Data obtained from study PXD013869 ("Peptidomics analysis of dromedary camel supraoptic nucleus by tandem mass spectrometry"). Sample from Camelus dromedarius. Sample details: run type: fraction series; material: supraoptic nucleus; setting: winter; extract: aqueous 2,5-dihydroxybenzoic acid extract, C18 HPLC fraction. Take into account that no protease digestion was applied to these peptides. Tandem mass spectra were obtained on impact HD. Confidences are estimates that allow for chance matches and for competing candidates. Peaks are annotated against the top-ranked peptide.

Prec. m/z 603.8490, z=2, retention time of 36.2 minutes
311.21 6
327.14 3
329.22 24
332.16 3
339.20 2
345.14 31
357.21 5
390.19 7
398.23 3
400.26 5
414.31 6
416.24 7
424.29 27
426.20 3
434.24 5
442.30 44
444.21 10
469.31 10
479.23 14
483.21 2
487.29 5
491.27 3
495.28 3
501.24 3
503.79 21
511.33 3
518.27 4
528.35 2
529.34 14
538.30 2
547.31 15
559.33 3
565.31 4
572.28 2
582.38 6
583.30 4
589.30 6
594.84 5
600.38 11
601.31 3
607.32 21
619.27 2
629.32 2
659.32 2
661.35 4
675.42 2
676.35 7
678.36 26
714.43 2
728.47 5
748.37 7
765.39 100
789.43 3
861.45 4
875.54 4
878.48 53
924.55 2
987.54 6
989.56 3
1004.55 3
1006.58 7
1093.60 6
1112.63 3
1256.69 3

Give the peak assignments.
ion	m/z
b3-H2O	311.21
b3	329.22
y4	332.16
int(KLSA)	400.26
a4	414.31
b4-H2O	424.29
int(SAKF)	434.24
b4	442.30
y5	479.23
y10++	503.79
b5-H2O	511.33
b5	529.34
y11-H2O++	538.30
y11++	547.31
b11++	559.33
p-H2O++	594.84
b6	600.38
y6	607.32
y7	678.36
b7	728.47
y8-NH3	748.37
y8	765.39
y9-NH3	861.45
b8	875.54
y9	878.48
y10	1006.58
y11	1093.60

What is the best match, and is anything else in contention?
ISKLSAKFGGQA [0.99]

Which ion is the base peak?
The ion y8 accounts for m/z 765.39: the last 8 residues (SAKFGGQA), charge 1+.

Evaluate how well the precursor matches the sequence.
By calculation the m/z is 603.8457, which means an error of +5.5 ppm.